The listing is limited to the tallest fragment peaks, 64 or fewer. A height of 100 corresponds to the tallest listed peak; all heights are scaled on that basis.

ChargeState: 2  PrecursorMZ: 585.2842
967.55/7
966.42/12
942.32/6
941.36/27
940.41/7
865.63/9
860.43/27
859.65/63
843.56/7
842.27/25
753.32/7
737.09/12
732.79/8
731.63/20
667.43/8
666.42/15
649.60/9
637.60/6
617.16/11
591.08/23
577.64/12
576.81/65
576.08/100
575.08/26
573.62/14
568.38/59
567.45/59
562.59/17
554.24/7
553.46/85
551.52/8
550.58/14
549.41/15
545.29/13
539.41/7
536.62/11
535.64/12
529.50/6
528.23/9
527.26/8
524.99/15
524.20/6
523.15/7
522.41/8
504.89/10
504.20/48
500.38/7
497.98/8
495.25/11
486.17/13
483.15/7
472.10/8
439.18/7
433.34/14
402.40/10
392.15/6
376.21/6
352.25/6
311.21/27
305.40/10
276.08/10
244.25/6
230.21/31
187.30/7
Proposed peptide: YM[Oxidation]QNLAQTGK (prob. 99%)
Modifications: oxidation on M2; Calculated mass: 1168.5547 Da; Precursor error: -0.7 ppm; Intensity explained: 38%; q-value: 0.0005; Protein's organism: Butyrivibrio fibrisolvens; Observed mass: 1168.554 Da; Order taken from the database: Y1-M2, G9-K10
Ions assigned: 305.40 = y3, 433.34 = y4, 504.20 = y5, 731.63 = y7, 859.65 = y8, 311.21 = b2, 439.18 = b3, 553.46 = b4, 666.42 = b5, 865.63 = b7, 966.42 = b8, 187.30 = y2-NH3, 576.08 = p-H2O^2+, 667.43 = b5 M+1, 732.79 = y7 M+1, 967.55 = b8 M+1

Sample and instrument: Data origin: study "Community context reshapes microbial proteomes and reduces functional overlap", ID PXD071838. Seven gut bacterial species were grown in YCFA medium with wheat straw fiber or fructose as single cultures, pairwise cultures and four-member consortia to test how community partners reshape each species' proteome. Cell pellets and culture supernatants were profiled by GeLC-MS/MS or fractionated shotgun proteomics. Proteins were proteolysed with trypsin. Precursors were fragmented using CID. Low-resolution MS/MS; allow 0.5 m/z on fragment masses.